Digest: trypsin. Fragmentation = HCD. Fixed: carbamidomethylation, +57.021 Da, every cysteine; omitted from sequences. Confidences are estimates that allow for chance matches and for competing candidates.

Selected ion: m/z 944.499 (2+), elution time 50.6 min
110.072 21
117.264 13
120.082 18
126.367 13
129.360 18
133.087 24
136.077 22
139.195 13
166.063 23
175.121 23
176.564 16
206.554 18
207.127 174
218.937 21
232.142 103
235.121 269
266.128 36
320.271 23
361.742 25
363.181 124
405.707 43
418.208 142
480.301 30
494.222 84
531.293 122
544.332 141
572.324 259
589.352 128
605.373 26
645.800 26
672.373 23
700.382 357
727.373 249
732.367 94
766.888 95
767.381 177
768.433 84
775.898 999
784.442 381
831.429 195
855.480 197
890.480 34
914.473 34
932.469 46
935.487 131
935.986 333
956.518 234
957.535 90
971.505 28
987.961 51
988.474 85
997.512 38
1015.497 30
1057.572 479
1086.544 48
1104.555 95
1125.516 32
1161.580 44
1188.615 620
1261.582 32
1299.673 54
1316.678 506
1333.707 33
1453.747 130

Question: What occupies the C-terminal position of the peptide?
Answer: R, that is, arginine.

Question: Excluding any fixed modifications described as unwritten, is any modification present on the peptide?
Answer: Yes (cyclisation to pyroglutamate on the N-terminus).

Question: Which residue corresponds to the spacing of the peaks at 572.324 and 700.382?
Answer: The step is 128.058; glutamine (Q) has residue mass 128.059 and matches it.

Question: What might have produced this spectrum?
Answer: [Gln->pyro-Glu]-QILPHQMTTAGPVLGEGR, probability 0.99

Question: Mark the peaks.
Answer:
| m/z | ion |
|---|---|
| 110.072 | immonium H |
| 175.121 | y1 |
| 207.127 | internal PH-CO |
| 232.142 | y2 |
| 235.121 | internal PH |
| 266.128 | internal HQ |
| 363.181 | internal PHQ |
| 418.208 | y4 |
| 494.222 | internal PHQM |
| 531.293 | y5 |
| 544.332 | a5 |
| 572.324 | b5 |
| 700.382 | b6 |
| 727.373 | y14++ |
| 766.888 | y15-H2O++ |
| 767.381 | y15-NH3++ |
| 775.898 | y15++ |
| 784.442 | y8 |
| 831.429 | b7 |
| 855.480 | y9 |
| 914.473 | b8-H2O |
| 932.469 | b8 |
| 935.487 | precursor-H2O++ |
| 935.986 | precursor-NH3++ |
| 956.518 | y10 |
| 1015.497 | b9-H2O |
| 1057.572 | y11 |
| 1086.544 | b10-H2O |
| 1104.555 | b10 |
| 1161.580 | b11 |
| 1188.615 | y12 |
| 1316.678 | y13 |
| 1453.747 | y14 |